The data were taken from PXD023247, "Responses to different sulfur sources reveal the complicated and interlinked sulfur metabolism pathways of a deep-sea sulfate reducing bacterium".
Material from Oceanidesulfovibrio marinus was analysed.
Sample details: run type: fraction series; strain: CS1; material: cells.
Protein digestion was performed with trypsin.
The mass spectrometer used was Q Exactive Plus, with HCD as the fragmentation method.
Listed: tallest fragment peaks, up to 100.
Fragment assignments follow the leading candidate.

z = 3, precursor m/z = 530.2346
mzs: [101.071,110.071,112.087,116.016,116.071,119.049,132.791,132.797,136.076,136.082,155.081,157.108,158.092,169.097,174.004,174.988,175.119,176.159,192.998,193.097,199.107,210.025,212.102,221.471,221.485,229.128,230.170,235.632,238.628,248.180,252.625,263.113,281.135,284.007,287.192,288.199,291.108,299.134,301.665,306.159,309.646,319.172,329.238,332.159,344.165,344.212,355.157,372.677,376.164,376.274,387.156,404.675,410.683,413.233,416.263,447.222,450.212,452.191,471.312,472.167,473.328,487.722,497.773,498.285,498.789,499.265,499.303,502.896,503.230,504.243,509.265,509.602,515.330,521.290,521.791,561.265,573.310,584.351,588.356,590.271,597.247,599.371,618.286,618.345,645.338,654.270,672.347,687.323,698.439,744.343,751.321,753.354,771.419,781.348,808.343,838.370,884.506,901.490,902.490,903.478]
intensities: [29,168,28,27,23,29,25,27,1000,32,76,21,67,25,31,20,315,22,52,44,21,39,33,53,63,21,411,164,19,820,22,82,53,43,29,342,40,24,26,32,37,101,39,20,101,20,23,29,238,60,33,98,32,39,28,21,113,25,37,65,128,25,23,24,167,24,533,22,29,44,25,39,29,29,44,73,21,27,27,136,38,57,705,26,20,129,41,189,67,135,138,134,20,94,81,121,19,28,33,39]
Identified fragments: 175.119 [y(1) +R], 319.172 [y(3) +GS], 450.212 [y(4) +M], 597.247 [y(5) +M[Oxidation]], 654.270 [y(6) +G], 751.321 [y(7) +P], 376.164 [y(7)²⁺], 808.343 [y(8) +G], 404.675 [y(8)²⁺], 287.192 [b(1) +[TMT6plex]-G], 344.212 [b(2) +G], 504.243 [b(3) +C[Carbamidomethyl]], 561.265 [b(4) +G], 618.286 [b(5) +G], 781.348 [b(6) +Y], 838.370 [b(7) +G], 157.108 [y(1)-H2O], 158.092 [y(1)-NH3], 590.271 [y(6)-CH4SO], 687.323 [y(7)-CH4SO], 344.165 [y(7)-CH4SO²⁺], 744.343 [y(8)-CH4SO], 372.677 [y(8)-CH4SO²⁺], 753.354 [a(6)], 212.102 [int(GPG)], 112.087 [immonium R-NH3], 136.076 [immonium Y], 230.170 [cleaved tag]
ID: [TMT6plex]-GGC[Carbamidomethyl]GGYGPGM[Oxidation]MGSR (fairly confident, 90%); [TMT6plex]-GGC[Carbamidomethyl]GGYGPGMM[Oxidation]GSR (doubtful, 5%)
These differ only in where the modification sits.
Molecular formula: C60[13C]4H102N19[15N]O21S3
Explained intensity: 51%
Bonds covered: 12 of 13
Measured neutral mass: 1587.682 Da